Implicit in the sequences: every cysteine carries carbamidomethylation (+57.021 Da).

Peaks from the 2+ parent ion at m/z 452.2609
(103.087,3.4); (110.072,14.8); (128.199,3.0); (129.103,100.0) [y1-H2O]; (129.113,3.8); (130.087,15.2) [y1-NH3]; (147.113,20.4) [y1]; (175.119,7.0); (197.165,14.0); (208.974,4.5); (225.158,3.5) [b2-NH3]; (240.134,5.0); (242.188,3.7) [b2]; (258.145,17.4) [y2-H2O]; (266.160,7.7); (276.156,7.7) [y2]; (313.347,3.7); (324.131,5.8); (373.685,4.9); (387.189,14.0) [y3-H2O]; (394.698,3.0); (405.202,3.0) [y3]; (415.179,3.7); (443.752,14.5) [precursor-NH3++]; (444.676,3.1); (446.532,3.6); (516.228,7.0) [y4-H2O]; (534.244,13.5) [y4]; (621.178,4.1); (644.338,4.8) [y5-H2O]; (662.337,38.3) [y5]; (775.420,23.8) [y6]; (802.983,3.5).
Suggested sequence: KIKEEEK [50%]; KLKEEEK [50%]

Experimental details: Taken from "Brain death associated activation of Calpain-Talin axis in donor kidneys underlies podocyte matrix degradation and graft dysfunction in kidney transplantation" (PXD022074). Sample from Homo sapiens. Sample details: run type: fraction series; material: kidney cortex biopsy, pooled; fraction: gel slice 10. Enzyme: trypsin. Source instrument: Q Exactive HF.